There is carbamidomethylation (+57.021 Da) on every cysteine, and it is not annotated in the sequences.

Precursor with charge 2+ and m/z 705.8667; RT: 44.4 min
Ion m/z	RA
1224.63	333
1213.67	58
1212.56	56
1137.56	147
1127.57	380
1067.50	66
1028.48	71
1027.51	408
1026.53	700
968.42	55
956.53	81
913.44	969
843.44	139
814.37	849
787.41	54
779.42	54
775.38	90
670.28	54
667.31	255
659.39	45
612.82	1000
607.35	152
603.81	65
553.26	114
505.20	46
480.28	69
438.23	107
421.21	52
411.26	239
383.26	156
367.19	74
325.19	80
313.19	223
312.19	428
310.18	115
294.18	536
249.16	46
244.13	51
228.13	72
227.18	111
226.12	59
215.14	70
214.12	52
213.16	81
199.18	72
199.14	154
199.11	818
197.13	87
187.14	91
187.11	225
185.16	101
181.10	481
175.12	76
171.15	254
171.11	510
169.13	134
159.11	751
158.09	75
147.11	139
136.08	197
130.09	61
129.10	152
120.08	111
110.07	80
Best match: SVPTIVFNDQYK
Reliability: very high
PTMs: none
Chemical formula: C65H99N15O20
Calculated mass: 1409.7191 Da
Intensity explained: 77%
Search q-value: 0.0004
From protein: Uncharacterized protein (PSYICH_LOCUS8312, A0A9P0CSY9)
Measured neutral mass: 1409.719 Da
Peak labels:
imm. F: 120.08
y1-H2O: 129.10
y1-NH3: 130.09
imm. Y: 136.08
y1: 147.11
a2: 159.11
VP-CO internal: 169.13
PT-CO internal: 171.11
PT-H2O internal: 181.10
IV-CO internal: 185.16
b2: 187.11
TI-CO internal: 187.14
VP internal: 197.13
PT internal: 199.11
IV internal: 213.16
TI internal: 215.14
PTI-H2O internal: 294.18
y2: 310.18
PTI internal: 312.19
b4-H2O: 367.19
VPTI internal: 411.26
y3-NH3: 421.21
y3: 438.23
b5-H2O: 480.28
FNDQ internal: 505.20
y4: 553.26
y10-H2O^2+: 603.81
y10^2+: 612.82
y5: 667.31
y6: 814.37
y7: 913.44
y8: 1026.53
y9: 1127.57
y10: 1224.63

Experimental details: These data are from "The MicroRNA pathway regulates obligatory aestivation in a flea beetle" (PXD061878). The sample material stems from Psylliodes chrysocephalus. Experimental condition: material: whole body, adult females (pool of 4). Digested with trypsin. Run on Q Exactive, fragmented with HCD.